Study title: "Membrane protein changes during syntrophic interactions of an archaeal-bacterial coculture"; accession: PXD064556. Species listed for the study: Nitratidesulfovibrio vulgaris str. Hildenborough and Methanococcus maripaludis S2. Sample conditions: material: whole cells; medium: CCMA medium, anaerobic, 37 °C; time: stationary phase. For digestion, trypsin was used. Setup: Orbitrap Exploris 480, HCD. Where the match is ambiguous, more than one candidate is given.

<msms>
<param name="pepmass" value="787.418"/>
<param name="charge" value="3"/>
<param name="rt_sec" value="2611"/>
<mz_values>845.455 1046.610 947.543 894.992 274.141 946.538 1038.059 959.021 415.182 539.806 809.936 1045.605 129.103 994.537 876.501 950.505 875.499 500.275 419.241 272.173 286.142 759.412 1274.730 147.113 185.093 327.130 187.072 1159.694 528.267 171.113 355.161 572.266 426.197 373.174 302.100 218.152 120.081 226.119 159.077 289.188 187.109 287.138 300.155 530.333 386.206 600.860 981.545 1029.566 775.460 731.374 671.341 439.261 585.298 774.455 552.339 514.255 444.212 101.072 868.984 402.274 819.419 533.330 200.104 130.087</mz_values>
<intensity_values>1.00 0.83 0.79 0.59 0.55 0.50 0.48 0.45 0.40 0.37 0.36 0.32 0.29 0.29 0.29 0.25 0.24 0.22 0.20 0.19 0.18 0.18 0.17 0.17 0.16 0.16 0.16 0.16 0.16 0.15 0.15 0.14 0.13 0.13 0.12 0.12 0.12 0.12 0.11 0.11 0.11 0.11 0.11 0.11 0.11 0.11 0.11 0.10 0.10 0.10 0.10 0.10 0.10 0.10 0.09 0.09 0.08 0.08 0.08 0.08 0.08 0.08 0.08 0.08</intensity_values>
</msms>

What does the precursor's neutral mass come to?
A neutral mass of 2359.232 Da follows from (m/z − 1.00728) × 3.

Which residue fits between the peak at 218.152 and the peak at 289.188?
Gap: 71.036 | Match: alanine (A) | Residue mass: 71.037

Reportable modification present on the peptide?
No, there is none to report.

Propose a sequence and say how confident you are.
1. ADVSAQVATAMDSLRSQVGALAAK	99%

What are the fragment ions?
y1 147.113
y2 218.152
y3 289.188
y4 402.274
y6 530.333
y12++ 600.860
y15++ 759.412
y16++ 809.936
y17++ 845.455
y18++ 894.992
y19++ 959.021
y20++ 994.537
y21++ 1038.059
b2 187.072
b3 286.142
b4 373.174
b5 444.212
b6 572.266
b7 671.341
y1-H2O 129.103
y1-NH3 130.087
y19-NH3++ 950.505
b4-H2O 355.161
b5-H2O 426.197
a2 159.077
internal VS 187.109
internal AQ 200.104
internal SAQ 287.138
internal VSAQ 386.206
immonium Q 101.072
Looks chimeric with: LGEDIVATELLFPR (2+, m/z 786.94): b2 171.113, y2 272.173, b3 300.155, b4 415.182, y3 419.241, b5 528.267, y6 774.455, y7 875.499, y8 946.538, y9 1045.605